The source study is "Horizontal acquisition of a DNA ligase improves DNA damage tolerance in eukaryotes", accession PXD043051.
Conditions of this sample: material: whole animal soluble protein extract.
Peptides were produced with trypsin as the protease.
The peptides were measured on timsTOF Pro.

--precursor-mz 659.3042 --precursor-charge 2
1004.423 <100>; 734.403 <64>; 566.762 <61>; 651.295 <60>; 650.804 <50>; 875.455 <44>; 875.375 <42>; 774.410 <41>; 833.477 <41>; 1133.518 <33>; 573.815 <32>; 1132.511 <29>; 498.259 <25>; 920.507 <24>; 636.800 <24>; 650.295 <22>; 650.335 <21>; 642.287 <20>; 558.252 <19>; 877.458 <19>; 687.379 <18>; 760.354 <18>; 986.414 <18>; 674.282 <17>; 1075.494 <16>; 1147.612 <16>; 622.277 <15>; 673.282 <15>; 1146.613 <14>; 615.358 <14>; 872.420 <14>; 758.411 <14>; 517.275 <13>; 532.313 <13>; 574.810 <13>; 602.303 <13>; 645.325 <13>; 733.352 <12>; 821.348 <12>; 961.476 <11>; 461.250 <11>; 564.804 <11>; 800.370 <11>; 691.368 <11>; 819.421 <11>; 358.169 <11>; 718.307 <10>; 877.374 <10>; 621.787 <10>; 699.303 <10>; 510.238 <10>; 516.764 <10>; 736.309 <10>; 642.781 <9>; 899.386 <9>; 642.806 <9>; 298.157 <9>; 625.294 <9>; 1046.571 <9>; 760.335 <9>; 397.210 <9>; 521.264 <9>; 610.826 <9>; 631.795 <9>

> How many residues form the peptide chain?
The peptide is 11 residues long.

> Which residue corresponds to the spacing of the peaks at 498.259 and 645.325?
Observed difference: 147.066. Matching residue: phenylalanine (F). Residue mass: 147.068.

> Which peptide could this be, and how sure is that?
GQKEDDFTYSK
Est. probability: 0.99

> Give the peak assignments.
y3+ at 397.210, y4+ at 498.259, y5+ at 645.325, y6+ at 760.354, y7+ at 875.375, y8+ at 1004.423, y9+ at 1132.511, y9++ at 566.762, b5+ at 558.252, b6+ at 673.282, y8-H2O+ at 986.414, y10-H2O++ at 621.787, y10-NH3++ at 622.277, precursor-H2O++ at 650.295, y9+ 13C at 1133.518

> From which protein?
FACT complex subunit (IZO911_LOCUS2895, A0A813N2S2, Adineta steineri), residues 50 to 60; number of other genes with the same peptide: 5.

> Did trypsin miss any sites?
The sequence shows 1: after K3.

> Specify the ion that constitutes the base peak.
m/z 1004.423 represents y8+, namely the last 8 residues (EDDFTYSK), charge 1+.

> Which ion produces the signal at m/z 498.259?
For m/z 498.259, the assignment is y4+: the last 4 residues (TYSK), charge 1+.